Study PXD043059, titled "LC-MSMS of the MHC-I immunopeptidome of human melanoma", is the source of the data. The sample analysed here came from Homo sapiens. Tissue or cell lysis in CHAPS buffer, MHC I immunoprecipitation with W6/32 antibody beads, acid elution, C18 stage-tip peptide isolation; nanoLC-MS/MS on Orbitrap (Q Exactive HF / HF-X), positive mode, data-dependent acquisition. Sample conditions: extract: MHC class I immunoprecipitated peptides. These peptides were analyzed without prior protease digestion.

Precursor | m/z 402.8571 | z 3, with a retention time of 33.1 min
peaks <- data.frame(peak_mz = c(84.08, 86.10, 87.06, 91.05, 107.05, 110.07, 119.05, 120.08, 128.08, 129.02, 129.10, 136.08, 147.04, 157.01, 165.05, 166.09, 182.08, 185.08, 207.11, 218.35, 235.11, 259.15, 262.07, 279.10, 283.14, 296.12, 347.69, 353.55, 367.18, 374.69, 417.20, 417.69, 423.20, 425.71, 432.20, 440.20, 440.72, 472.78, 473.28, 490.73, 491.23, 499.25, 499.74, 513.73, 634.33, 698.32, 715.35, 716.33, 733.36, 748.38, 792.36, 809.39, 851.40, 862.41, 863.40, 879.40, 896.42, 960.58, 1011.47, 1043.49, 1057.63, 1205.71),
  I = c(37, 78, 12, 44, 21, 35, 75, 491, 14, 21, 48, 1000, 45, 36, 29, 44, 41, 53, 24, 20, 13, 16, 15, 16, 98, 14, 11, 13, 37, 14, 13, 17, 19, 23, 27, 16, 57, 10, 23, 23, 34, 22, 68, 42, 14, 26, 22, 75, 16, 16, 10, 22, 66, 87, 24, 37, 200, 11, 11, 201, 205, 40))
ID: YFSDRKNNY (99%)
Modified residues: none; Monoisotopic mass: 1205.5465 Da; Precursor error: +2.4 ppm; Bond coverage: 6 of 8; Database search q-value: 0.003; Precursor neutral mass: 1205.549 Da
Marked peaks: imm K-NH3 84.08; imm N 87.06; imm F 120.08; imm Y 136.08; y1 182.08; internal FS-CO 207.11; internal FS 235.11; y2-NH3 279.10; a2 283.14; y2 296.12; y5 2+ 347.69; y7-NH3 2+ 440.20; y8-NH3 2+ 513.73; y6-NH3 792.36; y6 809.39; y7-NH3 879.40; y7 896.42; y8 1043.49